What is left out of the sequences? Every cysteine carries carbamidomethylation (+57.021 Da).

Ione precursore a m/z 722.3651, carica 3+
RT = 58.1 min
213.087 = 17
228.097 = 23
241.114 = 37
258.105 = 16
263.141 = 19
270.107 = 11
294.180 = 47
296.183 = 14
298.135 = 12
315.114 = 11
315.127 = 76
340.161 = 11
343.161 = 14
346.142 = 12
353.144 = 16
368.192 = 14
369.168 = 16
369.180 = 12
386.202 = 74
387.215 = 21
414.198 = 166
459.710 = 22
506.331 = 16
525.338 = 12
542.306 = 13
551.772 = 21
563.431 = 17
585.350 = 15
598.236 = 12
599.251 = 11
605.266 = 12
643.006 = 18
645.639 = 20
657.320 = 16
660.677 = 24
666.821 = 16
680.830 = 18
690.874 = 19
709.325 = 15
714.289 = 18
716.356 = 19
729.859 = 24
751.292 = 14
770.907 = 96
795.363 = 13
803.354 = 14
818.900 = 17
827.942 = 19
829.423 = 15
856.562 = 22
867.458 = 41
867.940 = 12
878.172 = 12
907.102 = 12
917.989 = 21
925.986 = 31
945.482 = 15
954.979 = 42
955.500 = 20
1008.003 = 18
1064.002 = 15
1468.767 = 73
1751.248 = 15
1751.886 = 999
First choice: DAAGVPDAPSHFQHTAGLVFK
Est. probability: 85%
PTMs: none | Elemental formula: C98H145N27O29 | Theoretical neutral mass: 2164.0702 Da | Bonds covered: 6 of 20 | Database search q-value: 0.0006 | Order not shown by the fragments: D1-A3, P6-A8, P9-G17, L18-V19, F20-K21
Annotation:
mz,ion
213.09,internal PD
258.11,b3
294.18,y2
315.13,b4
386.20,a5
414.20,b5
506.33,y4
605.27,internal PDAPSH
716.36,prec-H2O³⁺
867.94,y16-NH3²⁺
925.99,y17²⁺
945.48,y18-H2O²⁺
1468.77,y13
1751.89,y16

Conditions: Source organism: Flavobacterium johnsoniae. Experimental condition: medium: CYE medium. Proteins were cut into peptides with trypsin. Source instrument: timsTOF Pro.